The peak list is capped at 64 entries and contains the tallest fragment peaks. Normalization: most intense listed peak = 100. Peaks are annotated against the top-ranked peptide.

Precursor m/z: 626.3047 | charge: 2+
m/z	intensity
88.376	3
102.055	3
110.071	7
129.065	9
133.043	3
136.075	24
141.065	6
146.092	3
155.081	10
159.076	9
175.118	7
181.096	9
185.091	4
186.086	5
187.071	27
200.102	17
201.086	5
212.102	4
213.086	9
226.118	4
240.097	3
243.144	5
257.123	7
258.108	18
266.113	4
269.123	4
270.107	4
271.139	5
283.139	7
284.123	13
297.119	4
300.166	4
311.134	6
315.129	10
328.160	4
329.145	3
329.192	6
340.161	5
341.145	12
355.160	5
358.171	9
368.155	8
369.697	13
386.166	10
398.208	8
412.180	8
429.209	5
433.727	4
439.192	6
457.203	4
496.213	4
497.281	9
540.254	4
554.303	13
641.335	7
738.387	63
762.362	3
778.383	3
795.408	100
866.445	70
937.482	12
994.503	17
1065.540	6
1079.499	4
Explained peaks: 175.118 y1 +R; 329.192 y3 +GP; 497.281 y5 +PA; 554.303 y6 +G; 641.335 y7 +S; 738.387 y8 +P; 369.697 y8(2+); 795.408 y9 +G; 398.208 y9(2+); 866.445 y10 +A; 433.727 y10(2+); 937.482 y11 +A; 994.503 y12 +G; 1065.540 y13 +A; 187.071 b2 +GE; 258.108 b3 +A; 315.129 b4 +G; 386.166 b5 +A; 457.203 b6 +A; 778.383 y9-NH3; 240.097 b3-H2O; 297.119 b4-H2O; 368.155 b5-H2O; 439.192 b6-H2O; 496.213 b7-H2O; 159.076 a2; 358.171 a5; 429.209 a6; 129.065 internal AG; 155.081 internal GP; 185.091 internal PS; 200.102 internal AGA; 201.086 internal EA; 226.118 internal AGP; 257.123 internal GAAG; 271.139 internal AGAA; 283.139 internal GPAG; 329.145 internal EAGA; 102.055 immonium E
Best hit: GEAGAAGPSGPAGPR
ID confidence: 99%
PTMs: none
Calculated monoisotopic mass: 1250.6004 Da
Precursor error: -4.4 ppm
Matched intensity: 77%
Cleavages seen: 11 of 14
Species: Mus musculus
Observed mass: 1250.595 Da

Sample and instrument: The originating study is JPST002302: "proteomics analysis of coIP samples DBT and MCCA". The sample was obtained from Mus musculus. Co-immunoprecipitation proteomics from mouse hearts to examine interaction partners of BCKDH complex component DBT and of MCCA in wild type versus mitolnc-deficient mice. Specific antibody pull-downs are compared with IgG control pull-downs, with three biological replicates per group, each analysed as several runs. Sample conditions: genotype: wild type; treatment: anti-MCCA antibody pull-down. The peptides come from proteins digested with trypsin. Data were collected with HCD fragmentation on Q Exactive.